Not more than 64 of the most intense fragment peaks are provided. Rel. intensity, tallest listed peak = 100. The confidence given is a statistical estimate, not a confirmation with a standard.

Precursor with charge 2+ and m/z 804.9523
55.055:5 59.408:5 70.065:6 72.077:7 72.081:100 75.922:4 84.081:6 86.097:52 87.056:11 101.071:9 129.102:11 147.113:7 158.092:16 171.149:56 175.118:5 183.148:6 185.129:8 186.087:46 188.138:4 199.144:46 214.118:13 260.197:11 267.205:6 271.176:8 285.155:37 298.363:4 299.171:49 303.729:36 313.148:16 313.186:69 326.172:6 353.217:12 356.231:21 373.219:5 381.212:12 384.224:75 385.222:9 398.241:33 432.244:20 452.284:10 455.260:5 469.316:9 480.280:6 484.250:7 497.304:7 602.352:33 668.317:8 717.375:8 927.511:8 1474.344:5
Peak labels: 147.113 [y1 +K], 260.197 [y2 +L], 432.244 [y4 +GD], 602.352 [y6 +GL], 717.375 [y7 +D], 927.511 [y9 +PI], 199.144 [b2 +VV], 313.186 [b3 +N], 384.224 [b4 +A], 497.304 [b5 +L], 129.102 [y1-H2O], 480.280 [b5-NH3], 171.149 [a2], 356.231 [a4], 469.316 [a5], 158.092 [NA-CO internal], 185.129 [AL internal], 186.087 [NA internal], 214.118 [VN internal], 285.155 [VNA internal], 299.171 [NAL internal], 326.172 [PID internal], 398.241 [VNAL internal], 70.065 [immonium P], 72.081 [immonium V], 84.081 [immonium K-NH3], 86.097 [immonium L/I], 87.056 [immonium N], 101.071 [immonium Q]
Likeliest peptide: VVNALGQPIDGLGDLK
Confidence: near certain
Modified residues: none | Cleavages seen: 10 of 15 | Protein: ATP synthase subunit alpha (atpA, A0A3F3HG85) | Protein positions: 107-122 | Organism: Fructobacillus tropaeoli | Precursor neutral mass: 1607.890 Da

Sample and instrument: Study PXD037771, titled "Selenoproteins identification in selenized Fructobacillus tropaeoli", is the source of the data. organism=Fructobacillus tropaeoli. Experimental condition: strain: CRL 2034; material: cell-free extract; medium: MRSf; time: 24 h growth; extract: size-exclusion chromatography selenium peak fraction, trypsin digest. Protease used: trypsin. Instrument: Q Exactive HF (fragmentation by HCD).